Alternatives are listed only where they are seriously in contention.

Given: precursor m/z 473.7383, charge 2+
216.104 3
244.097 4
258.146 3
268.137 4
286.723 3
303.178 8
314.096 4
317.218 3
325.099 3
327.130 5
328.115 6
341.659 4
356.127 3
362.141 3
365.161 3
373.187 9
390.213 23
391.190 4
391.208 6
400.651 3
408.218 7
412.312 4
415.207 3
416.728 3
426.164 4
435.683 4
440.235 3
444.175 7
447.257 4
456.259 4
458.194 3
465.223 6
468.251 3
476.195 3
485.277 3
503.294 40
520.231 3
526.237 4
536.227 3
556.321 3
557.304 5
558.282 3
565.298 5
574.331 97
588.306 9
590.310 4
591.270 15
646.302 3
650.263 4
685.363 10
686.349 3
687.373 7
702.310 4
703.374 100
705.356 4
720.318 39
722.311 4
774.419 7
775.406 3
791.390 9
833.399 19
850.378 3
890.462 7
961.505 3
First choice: (+57.02)-DAEALSQR
Confidence in the match: medium
Next best: D(+57.02)AEALSQR, very low
Protein: Myosin-10 (MYH10, P35580); Protein's organism: Homo sapiens
Assigned peaks (top candidate): 703.374: y6+; 574.331: y5+; 503.294: y4+; 390.213: y3+; 685.363: y6-H2O+; 373.187: y3-NH3+; 303.178: y2+; 444.175: b4+; 774.419: y7+; 465.223: p-NH3++; 557.304: y5-NH3+; 244.097: b2+; 426.164: b4-H2O+; 556.321: y5-H2O+; 686.349: y6-NH3+; 485.277: y4-H2O+

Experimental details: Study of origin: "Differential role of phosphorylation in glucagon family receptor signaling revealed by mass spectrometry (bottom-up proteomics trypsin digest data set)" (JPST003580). The biological material was derived from Homo sapiens. Recorded for this sample: strain: FreeStyle 293-F; material: cells; treatment: vehicle (DMSO); time: 10 min. The proteins were cleaved with trypsin.